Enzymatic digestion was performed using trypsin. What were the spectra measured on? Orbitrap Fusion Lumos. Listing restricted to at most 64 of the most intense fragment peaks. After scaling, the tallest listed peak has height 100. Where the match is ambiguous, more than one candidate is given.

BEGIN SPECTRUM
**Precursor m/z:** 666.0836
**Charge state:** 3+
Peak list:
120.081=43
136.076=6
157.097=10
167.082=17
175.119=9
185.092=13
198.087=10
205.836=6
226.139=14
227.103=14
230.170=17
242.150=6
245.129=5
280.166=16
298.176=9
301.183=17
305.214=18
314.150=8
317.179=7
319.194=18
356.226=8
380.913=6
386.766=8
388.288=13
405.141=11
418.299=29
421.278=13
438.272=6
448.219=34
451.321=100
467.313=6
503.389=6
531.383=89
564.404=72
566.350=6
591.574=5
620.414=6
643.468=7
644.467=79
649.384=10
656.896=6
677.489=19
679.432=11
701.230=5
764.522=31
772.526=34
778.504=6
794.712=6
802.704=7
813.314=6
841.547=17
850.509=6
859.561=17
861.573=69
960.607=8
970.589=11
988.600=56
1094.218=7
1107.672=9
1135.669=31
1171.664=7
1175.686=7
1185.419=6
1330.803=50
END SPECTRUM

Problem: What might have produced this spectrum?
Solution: [+304.2071]-LLIQSEFPSLLK[+304.2071] (99%)

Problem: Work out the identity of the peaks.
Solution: immonium F (120.081) | int. PS-CO (157.097) | int. PS-H2O (167.082) | int. PS (185.092) | int. IQ (242.150) | int. FP (245.129) | int. PSL-H2O (280.166) | int. PSL (298.176) | cleaved tag (305.214) | b1 (418.299) | y1 (451.321) | a2 (503.389) | b2 (531.383) | y2 (564.404) | b3 (644.467) | y3 (677.489) | y4 (764.522) | b4 (772.526) | b5-H2O (841.547) | b5 (859.561) | y5 (861.573) | a6 (960.607) | b6-H2O (970.589) | b6 (988.600) | a7 (1107.672) | b7 (1135.669)